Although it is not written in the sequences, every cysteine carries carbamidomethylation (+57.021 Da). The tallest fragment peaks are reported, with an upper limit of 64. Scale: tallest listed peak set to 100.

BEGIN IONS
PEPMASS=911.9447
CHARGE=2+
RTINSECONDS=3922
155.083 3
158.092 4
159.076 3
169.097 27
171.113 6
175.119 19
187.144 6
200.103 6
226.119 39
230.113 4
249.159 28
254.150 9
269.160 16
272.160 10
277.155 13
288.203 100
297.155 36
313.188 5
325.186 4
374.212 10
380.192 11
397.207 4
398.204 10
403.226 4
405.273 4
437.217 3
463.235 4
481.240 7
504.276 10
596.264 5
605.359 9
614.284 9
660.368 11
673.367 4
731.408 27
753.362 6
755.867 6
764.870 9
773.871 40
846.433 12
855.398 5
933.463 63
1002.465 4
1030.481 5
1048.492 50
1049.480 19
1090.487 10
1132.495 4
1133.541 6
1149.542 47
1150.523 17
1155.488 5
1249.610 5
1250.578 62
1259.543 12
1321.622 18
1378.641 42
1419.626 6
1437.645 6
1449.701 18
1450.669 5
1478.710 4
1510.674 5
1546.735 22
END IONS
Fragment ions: {"y2+": 288.203, "y9+": 933.463, "y12+": 1250.578, "y10+": 1048.492, "y11+": 1149.542, "y14+": 1378.641, "y16++": 773.871, "internal PAG": 226.119, "internal PAGA": 297.155, "a2+": 249.159, "y7+": 731.408, "internal PA": 169.097, "y16+": 1546.735, "y1+": 175.119, "y13+": 1321.622, "b2+": 277.155, "y8+": 846.433, "y6+": 660.368, "internal PAGAT": 398.204, "b3+": 374.212, "y4+": 504.276, "y16-H2O++": 764.870, "internal AGA": 200.103, "y10-H2O+": 1030.481, "y17++": 855.398, "y3+": 403.226, "internal GAT": 230.113, "y1-NH3+": 158.092}
Peptide candidates:
1. LYPAGATTN[+0.9840]SDAGVTDIR (high, 99%)
Chemical formula: C77H123N21O30
Monoisotopic mass: 1821.8745 Da
Share of listed intensity explained: 73%
Cleavages seen: 16 of 17
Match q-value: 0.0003
Source protein: Dihydroorotase (pyrC, Q1LRD4)
Residues: 101-118
Measured neutral mass: 1821.875 Da

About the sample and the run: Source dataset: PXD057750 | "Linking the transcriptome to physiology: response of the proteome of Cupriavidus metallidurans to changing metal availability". The sample material stems from Cupriavidus metallidurans CH34. Recorded for this sample: medium: Tris-buffered mineral salt medium with sodium gluconate. Peptides were produced with trypsin as the protease. Setup: Orbitrap Exploris 480, HCD.